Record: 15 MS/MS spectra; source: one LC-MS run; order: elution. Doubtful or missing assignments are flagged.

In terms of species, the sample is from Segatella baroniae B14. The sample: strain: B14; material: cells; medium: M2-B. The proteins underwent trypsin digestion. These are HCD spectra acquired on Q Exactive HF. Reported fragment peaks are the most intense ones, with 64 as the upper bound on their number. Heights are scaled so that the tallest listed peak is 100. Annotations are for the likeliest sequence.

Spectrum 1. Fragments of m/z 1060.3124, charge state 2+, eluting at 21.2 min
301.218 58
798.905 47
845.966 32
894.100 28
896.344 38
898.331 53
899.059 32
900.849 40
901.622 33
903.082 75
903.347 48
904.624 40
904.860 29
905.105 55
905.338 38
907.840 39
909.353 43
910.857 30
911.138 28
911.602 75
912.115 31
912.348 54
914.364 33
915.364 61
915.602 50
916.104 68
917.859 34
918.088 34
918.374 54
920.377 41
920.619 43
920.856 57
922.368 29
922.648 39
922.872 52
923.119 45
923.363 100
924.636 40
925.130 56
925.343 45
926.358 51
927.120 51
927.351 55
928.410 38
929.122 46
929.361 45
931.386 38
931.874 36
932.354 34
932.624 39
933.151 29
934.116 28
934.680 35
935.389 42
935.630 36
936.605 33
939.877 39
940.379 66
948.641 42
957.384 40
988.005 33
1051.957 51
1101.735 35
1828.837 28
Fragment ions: -
Putative peptide: none found

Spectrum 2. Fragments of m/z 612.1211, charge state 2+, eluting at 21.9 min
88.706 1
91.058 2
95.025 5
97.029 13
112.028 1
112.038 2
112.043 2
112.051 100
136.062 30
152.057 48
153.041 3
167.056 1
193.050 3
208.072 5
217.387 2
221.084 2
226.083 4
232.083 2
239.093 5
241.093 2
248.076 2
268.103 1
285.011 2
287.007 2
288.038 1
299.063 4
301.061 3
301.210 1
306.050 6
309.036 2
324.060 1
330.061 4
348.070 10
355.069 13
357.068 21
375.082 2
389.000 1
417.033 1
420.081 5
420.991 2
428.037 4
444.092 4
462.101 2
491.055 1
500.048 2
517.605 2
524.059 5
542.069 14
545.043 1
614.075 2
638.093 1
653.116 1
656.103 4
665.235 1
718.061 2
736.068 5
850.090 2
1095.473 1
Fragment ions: -
Putative peptide: unidentified

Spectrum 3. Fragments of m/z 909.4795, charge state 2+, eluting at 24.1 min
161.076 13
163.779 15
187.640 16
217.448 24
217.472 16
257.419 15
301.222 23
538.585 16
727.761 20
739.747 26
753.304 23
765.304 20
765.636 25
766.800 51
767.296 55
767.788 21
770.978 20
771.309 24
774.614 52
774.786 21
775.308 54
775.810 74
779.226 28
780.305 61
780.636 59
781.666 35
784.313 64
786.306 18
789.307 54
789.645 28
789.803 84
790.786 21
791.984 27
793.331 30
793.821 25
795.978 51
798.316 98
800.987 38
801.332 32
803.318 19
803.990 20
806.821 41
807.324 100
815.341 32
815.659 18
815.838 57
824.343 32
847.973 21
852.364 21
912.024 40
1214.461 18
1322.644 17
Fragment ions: -
Putative peptide: no confident match

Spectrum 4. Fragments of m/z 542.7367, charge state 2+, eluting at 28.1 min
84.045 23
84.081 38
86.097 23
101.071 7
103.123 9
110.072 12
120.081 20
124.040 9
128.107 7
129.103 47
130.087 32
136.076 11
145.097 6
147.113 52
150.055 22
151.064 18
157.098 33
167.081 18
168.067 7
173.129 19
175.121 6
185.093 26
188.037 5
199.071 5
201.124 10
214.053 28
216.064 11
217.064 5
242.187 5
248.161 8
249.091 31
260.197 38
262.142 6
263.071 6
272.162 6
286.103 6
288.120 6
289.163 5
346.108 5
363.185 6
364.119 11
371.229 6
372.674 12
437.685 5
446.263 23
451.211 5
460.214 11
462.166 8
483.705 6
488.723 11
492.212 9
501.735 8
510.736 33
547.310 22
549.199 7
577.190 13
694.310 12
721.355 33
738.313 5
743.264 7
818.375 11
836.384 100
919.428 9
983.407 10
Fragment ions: {"y8": 836.384, "y1": 147.113, "y1-H2O": 129.103, "imm. K-NH3": 84.081, "prec-CH4SO 2+": 510.736, "y7": 721.355, "y1-NH3": 130.087, "b2": 249.091, "b2-CH4SO": 185.093, "imm. E-H2O": 84.045, "b3": 364.119, "y9-H2O 2+": 460.214, "y8-H2O": 818.375, "y2-NH3": 201.124, "y9-H2O": 919.428, "internal TDA": 288.120, "b3-H2O": 346.108}
Putative peptide: M[+15.9949]TDAMAETAK - 0.45 or none of these - 0.55

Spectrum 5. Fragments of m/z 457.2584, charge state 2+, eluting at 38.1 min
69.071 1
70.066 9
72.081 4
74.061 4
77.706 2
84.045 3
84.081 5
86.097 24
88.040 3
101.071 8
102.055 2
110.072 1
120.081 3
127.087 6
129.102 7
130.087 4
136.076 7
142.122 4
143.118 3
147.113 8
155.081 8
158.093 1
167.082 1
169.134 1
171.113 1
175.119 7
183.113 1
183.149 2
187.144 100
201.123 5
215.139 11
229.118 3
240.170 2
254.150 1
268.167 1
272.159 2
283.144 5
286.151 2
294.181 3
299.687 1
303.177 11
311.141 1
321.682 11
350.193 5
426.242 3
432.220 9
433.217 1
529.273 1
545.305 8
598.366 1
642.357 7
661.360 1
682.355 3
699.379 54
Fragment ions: {"a2": 187.144, "y6": 699.379, "imm. L/I": 86.097, "y5 2+": 321.682, "b2": 215.139, "y2": 303.177, "imm. P": 70.066, "y3": 432.220, "internal GP": 155.081, "y4": 545.305, "imm. Q": 101.071, "y5": 642.357, "y1": 175.119, "internal GP-CO": 127.087, "y6 2+": 350.193, "a1": 74.061, "internal IG-CO": 143.118, "imm. E-H2O": 84.045, "y6-NH3": 682.355, "b3": 272.159, "imm. E": 102.055, "y2-NH3": 286.151, "internal IGP": 268.167, "y1-NH3": 158.093, "b3-H2O": 254.150, "internal IG": 171.113}
Putative peptide: TIGPIEQR - 0.90
Molecular formula: C39H68N12O13
Monoisotopic mass: 912.5029 Da
Share of listed intensity explained: 78%

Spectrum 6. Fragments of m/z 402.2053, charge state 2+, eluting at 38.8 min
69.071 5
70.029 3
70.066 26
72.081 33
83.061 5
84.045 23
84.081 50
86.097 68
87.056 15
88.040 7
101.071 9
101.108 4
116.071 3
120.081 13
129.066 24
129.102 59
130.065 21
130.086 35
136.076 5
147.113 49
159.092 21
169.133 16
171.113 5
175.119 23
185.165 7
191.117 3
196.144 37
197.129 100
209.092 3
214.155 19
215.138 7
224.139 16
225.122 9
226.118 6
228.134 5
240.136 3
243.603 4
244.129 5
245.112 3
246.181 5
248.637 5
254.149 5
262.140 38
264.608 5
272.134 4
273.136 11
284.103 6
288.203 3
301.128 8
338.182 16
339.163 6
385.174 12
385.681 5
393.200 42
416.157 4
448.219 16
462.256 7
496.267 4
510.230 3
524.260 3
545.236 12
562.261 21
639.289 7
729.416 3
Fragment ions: -
Putative peptide: unknown

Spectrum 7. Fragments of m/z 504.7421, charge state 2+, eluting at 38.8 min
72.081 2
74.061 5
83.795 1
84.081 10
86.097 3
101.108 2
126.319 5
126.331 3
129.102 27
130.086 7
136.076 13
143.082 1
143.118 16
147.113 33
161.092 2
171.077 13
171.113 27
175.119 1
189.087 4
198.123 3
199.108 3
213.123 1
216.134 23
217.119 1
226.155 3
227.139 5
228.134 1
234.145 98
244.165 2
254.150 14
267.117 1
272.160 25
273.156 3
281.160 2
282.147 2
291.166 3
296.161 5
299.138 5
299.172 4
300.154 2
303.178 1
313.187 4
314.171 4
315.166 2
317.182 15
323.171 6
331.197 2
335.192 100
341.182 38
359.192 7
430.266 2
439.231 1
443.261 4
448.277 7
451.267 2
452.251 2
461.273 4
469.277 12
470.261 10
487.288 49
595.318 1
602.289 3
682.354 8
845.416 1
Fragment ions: {"imm. Y": 136.076, "y6": 682.354, "a2": 299.138, "imm. T": 74.061, "imm. V": 72.081, "y1": 175.119, "y5": 595.318, "y7": 845.416, "y3": 439.231}
Putative peptide: YYSGVYTR - 0.75 or none of these - 0.25

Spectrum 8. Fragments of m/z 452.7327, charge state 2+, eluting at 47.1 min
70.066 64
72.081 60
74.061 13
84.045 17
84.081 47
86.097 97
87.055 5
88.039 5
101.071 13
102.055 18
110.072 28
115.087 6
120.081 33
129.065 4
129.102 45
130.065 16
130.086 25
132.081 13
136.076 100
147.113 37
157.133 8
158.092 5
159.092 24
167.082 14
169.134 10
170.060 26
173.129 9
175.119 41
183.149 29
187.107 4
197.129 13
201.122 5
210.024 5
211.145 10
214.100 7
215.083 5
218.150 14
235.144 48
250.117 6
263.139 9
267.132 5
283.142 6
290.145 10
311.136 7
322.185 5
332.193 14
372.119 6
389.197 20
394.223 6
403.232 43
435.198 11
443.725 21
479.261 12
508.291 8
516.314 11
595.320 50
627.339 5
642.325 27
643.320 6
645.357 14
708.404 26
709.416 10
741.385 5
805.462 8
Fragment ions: {"imm. Y": 136.076, "imm. V": 72.081, "a2": 235.144, "imm. K-NH3": 84.081, "y1-H2O": 129.102, "y1": 147.113, "imm. F": 120.081, "y5": 642.325, "y1-NH3": 130.086, "prec-H2O 2+": 443.725, "imm. Q-NH3": 84.045, "y3": 332.193, "imm. Q": 101.071, "y4": 479.261, "b2": 263.139}
Putative peptide: YVYFGQK - 0.90
Molecular formula: C45H61N9O11
Monoisotopic mass: 903.4491 Da
Share of listed intensity explained: 40%
Further peaks fit a co-eluting peptide: VPLSYVAR (2+, m/z 452.77): y1 175.119, b2 197.129, y4 508.291, y5 595.320, y6 708.404, y7 805.462

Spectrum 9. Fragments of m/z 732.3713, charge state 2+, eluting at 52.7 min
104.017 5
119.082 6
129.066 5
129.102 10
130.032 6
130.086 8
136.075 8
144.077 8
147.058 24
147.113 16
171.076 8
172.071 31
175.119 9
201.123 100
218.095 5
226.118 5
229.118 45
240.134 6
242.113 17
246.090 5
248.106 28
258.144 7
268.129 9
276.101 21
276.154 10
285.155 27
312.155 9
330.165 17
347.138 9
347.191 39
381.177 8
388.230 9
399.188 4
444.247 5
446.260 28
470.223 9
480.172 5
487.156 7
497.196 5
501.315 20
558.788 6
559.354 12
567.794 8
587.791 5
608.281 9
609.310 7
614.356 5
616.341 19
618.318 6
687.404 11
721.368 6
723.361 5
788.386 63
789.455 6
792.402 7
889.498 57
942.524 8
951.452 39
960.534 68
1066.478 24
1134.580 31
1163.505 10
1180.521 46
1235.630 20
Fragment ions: -
Putative peptide: unknown
Part of the spectrum fits: NGLNDYGDDINVR (2+, m/z 732.84): b2 172.071, y1 175.119, b3 285.155, y3 388.230, y4 501.315, y5 616.341, y7 788.386, y8 951.452, y9 1066.478, y10 1180.521

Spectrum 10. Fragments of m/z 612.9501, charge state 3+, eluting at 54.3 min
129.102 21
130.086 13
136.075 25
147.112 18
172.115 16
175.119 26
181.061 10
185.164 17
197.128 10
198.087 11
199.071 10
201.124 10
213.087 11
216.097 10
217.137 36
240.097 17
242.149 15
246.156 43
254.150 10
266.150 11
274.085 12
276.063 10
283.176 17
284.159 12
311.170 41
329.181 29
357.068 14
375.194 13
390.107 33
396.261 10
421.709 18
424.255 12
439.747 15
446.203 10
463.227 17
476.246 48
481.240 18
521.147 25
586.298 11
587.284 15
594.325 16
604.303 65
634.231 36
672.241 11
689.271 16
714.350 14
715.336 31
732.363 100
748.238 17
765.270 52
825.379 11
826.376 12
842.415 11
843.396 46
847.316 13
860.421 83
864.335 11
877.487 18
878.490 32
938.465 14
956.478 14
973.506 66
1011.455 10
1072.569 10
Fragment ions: -
Putative peptide: no confident match

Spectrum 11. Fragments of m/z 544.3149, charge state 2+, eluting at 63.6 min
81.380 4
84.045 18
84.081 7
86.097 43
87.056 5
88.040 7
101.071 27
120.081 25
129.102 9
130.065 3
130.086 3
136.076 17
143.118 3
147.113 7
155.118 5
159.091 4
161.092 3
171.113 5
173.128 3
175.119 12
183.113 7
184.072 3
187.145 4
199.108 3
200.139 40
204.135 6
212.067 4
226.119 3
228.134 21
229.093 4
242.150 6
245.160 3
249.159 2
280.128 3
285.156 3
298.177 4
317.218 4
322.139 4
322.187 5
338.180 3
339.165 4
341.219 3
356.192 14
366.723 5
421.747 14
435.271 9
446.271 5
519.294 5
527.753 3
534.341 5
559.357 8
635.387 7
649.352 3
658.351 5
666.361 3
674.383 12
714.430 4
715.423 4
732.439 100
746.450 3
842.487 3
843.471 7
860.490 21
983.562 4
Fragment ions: {"y6": 732.439, "imm. L/I": 86.097, "a2": 200.139, "imm. Q": 101.071, "y7": 860.490, "b2": 228.134, "imm. Q-NH3": 84.045, "b3": 356.192, "y7-H2O 2+": 421.747, "y1-H2O": 129.102, "y7-NH3": 843.471, "y1": 147.113, "imm. K-NH3": 84.081, "internal IQ": 242.150, "y6 2+": 366.723, "a1": 87.056, "b3-NH3": 339.165, "imm. W": 159.091, "y6-H2O": 714.430, "y1-NH3": 130.086, "b3-H2O": 338.180, "y7-H2O": 842.487}
Putative peptide: NIQGTLKWK - 0.40 or none of these - 0.60

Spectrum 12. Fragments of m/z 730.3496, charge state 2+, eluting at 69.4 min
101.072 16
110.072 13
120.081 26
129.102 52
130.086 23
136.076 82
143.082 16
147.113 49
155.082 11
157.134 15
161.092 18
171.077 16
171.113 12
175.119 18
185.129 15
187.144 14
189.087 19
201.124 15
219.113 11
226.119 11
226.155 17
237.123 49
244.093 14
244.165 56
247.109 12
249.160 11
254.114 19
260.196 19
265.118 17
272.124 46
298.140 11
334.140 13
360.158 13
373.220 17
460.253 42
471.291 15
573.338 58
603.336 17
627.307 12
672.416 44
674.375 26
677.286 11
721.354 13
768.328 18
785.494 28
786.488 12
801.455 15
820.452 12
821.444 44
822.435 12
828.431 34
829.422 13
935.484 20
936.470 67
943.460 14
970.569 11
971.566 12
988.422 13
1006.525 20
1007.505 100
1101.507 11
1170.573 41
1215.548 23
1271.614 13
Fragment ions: {"y1-H2O": 129.102, "y1": 147.113, "y1-NH3": 130.086, "imm. Q": 101.072, "prec-H2O 2+": 721.354, "a2": 171.113}
Putative peptide: TPAEWAQWVEDK - 0.25 or none of these - 0.75

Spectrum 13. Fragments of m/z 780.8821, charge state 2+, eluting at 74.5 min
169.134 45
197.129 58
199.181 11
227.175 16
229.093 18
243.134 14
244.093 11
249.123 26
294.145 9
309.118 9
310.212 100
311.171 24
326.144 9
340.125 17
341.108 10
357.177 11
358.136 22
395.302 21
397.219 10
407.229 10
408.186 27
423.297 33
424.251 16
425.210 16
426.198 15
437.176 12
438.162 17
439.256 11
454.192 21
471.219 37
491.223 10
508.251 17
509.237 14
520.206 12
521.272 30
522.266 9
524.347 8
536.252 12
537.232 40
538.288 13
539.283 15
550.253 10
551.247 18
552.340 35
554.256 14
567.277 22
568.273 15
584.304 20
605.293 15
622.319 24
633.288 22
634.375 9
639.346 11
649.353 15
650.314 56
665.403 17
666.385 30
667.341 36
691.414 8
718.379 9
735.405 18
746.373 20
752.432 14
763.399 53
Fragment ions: -
Putative peptide: unassigned

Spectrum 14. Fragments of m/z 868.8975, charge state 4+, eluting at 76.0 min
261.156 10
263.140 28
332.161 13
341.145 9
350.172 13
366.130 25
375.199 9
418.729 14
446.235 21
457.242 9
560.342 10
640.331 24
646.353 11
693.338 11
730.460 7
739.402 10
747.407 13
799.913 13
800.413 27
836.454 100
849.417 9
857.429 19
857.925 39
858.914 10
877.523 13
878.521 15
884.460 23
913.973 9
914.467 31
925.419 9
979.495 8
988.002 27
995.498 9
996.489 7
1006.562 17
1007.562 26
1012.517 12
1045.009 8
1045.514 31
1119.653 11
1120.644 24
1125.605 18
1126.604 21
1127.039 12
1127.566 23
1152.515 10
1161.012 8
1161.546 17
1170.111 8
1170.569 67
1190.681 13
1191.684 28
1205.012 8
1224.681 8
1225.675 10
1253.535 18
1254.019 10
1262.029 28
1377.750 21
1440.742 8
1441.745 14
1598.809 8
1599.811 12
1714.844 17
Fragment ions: -
Putative peptide: unassigned

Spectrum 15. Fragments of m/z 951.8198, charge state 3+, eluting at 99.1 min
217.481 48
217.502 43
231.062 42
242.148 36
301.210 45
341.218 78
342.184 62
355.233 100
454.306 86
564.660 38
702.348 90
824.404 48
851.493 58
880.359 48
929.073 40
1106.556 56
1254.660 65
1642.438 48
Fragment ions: {"b4": 355.233, "y6": 702.348, "b5": 454.306, "internal LLN": 341.218, "internal IMP": 342.184, "b9": 851.493, "y2-NH3": 231.062, "b3": 242.148}
Putative peptide: AGIIVPATQPENEDVLM[+15.9949]LIMPMLLND - 0.35 or AGIIVPATQPENEDVLMLIM[+15.9949]PMLLND - 0.25 or none of these - 0.40